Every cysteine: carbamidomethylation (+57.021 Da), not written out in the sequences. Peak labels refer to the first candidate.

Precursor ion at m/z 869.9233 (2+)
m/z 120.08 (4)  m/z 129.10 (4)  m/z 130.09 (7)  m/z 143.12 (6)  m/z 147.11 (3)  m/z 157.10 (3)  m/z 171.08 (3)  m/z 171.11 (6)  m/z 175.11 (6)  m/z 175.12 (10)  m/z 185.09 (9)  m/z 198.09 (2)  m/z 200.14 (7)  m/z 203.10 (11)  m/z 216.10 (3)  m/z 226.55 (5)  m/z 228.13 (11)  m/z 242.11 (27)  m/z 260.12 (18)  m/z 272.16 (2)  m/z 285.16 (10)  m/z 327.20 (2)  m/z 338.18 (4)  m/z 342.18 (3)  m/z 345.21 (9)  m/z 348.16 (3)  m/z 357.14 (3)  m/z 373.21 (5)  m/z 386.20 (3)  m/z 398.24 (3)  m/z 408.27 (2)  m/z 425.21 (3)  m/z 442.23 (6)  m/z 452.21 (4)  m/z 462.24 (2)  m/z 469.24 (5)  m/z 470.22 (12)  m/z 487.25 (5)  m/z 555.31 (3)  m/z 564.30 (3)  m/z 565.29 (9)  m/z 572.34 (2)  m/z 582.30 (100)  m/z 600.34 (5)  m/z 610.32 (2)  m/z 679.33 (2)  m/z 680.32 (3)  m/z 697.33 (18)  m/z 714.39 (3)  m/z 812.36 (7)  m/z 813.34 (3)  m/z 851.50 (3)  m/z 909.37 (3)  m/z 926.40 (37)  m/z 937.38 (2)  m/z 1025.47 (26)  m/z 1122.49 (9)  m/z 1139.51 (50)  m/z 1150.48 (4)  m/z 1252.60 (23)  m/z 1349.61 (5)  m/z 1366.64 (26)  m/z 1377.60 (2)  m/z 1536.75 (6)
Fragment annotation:
- y1, 175.12
- y2, 338.18
- y4, 582.30
- y5, 697.33
- y6, 812.36
- y7, 926.40
- y8, 1025.47
- y9, 1139.51
- y10, 1252.60
- y11, 1366.64
- y13, 1536.75
- b2, 203.10
- b3, 260.12
- b4, 373.21
- b5, 487.25
- b6, 600.34
- y7-NH3, 909.37
- y9-NH3, 1122.49
- y11-NH3, 1349.61
- b2-H2O, 185.09
- b3-H2O, 242.11
- b5-H2O, 469.24
- b5-NH3, 470.22
- a2, 175.11
- a4, 345.21
- internal GL-CO, 143.12
- internal GL, 171.11
- internal LN-CO, 200.14
- internal LN, 228.13
- internal TGL, 272.16
- internal GLN, 285.16
- internal LNV, 327.20
- internal NLN, 342.18
- internal TGLN, 386.20
- immonium F, 120.08
Top candidate: TTGLNLNVNDDPFYR [firm]
Modified residues: none; Molecular formula: C76H115N21O26; Mass error: -0.1 ppm; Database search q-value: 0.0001; Protein match: Carbohydrate ABC transporter membrane protein 2, CUT1 family (Ferpe_0195, H9UA03); Location: 84-98; Residues whose order the peaks leave open: P12-F13

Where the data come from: The biological material was derived from Fervidobacterium pennivorans DSM 9078. The peptides result from digestion with trypsin. Mass spectrometer used: Orbitrap Exploris 480.